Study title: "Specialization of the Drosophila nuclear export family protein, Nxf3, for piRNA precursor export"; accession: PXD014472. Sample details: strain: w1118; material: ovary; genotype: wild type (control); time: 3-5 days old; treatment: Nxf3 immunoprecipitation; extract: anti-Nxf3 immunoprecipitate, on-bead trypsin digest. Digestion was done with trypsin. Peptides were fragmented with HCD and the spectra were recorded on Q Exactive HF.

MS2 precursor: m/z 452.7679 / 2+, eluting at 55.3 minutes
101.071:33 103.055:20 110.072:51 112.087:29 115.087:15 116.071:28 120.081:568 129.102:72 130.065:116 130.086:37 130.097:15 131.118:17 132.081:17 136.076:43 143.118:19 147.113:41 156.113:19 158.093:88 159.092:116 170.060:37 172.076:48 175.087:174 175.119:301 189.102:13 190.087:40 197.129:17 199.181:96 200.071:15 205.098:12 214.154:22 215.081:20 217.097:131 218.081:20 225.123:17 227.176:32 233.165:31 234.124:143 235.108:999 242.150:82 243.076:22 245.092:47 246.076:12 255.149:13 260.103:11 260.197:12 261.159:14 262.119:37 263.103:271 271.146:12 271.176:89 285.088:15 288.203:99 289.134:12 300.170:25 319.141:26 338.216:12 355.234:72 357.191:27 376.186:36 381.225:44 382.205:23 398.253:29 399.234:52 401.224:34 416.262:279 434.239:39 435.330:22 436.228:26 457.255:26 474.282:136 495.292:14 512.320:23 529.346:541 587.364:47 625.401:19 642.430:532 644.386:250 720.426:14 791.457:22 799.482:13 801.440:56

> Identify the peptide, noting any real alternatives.
DFLIQIR, very high, 99%

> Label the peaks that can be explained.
{"y1 +R": 175.119, "y2 +I": 288.203, "y3 +Q": 416.262, "y4 +I": 529.346, "y5 +L": 642.430, "b2 +DF": 263.103, "b3 +L": 376.186, "y1-NH3": 158.093, "y2-NH3": 271.176, "y3-H2O": 398.253, "y3-NH3": 399.234, "y4-NH3": 512.320, "y5-NH3": 625.401, "b2-H2O": 245.092, "a2": 235.108, "LI-CO internal": 199.181, "IQ-CO internal": 214.154, "LI internal": 227.176, "FL-CO internal": 233.165, "IQ internal": 242.150, "FL internal": 261.159, "LIQ internal": 355.234, "imm(Q)": 101.071, "imm(R-NH3)": 112.087, "imm(F)": 120.081}

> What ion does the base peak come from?
m/z 235.108 is a2: the first 2 residues (DF), charge 1+, minus CO.

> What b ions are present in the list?
b2 and b3.

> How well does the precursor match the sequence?
The expected m/z is 452.7662, making the error +3.8 ppm.